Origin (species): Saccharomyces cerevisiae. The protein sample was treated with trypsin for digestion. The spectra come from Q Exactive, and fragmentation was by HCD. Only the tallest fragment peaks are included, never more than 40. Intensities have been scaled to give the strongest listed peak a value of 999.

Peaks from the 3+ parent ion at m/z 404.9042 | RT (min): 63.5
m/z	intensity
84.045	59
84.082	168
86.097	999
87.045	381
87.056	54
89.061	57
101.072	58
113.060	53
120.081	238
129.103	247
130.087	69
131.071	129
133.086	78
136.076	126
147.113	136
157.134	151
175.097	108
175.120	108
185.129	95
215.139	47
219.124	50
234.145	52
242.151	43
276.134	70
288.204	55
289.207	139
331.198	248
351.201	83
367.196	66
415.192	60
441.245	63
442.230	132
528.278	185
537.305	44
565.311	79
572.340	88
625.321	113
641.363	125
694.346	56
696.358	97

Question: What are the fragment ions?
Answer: 84.045 [immonium Q-NH3], 84.082 [immonium K-NH3], 86.097 [immonium L/I], 87.056 [a1], 101.072 [immonium Q], 129.103 [y1-H2O], 130.087 [y1-NH3], 147.113 [y1], 234.145 [y2], 242.151 [int(IQ)], 331.198 [y3], 415.192 [b4], 441.245 [y4-H2O], 442.230 [y4-NH3], 528.278 [b5], 572.340 [y5], 641.363 [b6]

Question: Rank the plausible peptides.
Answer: NKGDILIQPSK (confidence 99%)